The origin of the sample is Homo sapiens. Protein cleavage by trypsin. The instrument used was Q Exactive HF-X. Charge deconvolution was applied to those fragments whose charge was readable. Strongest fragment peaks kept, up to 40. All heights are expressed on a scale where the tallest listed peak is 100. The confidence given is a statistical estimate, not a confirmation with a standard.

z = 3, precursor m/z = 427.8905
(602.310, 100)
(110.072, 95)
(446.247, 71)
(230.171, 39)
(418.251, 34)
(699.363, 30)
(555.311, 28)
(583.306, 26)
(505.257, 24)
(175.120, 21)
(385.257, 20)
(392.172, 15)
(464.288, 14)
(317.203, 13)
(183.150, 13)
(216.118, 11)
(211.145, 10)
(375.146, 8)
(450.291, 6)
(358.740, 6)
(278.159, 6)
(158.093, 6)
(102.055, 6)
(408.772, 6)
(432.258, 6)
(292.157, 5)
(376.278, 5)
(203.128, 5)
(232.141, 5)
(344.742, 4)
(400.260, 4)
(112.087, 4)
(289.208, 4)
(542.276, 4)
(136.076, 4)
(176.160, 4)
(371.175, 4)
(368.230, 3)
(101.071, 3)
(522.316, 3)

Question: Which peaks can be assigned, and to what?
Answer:
175.120  y1 +R
232.141  y2 +G
392.172  y3 +C[+57.0215]
505.257  y4 +L
602.310  y5 +P
699.363  y6 +P
317.203  b1 +[+229.1629]-S
446.247  b2 +E
583.306  b3 +H
292.157  b3++
158.093  y1-NH3
375.146  y3-NH3
289.208  a1
418.251  a2
555.311  a3
183.150  PL-CO internal
211.145  PL internal
371.175  PLC[+57.0215] internal
102.055  E immonium
110.072  H immonium
112.087  R-NH3 immonium
230.171  intact tag

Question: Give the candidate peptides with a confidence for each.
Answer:
1) [+229.1629]-SEHPPLC[+57.0215]GR (almost certain)

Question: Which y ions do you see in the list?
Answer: y1, y2, y3, y4, y5 and y6.

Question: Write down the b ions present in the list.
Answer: b1, b2 and b3.

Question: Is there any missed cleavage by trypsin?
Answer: The peptide contains none.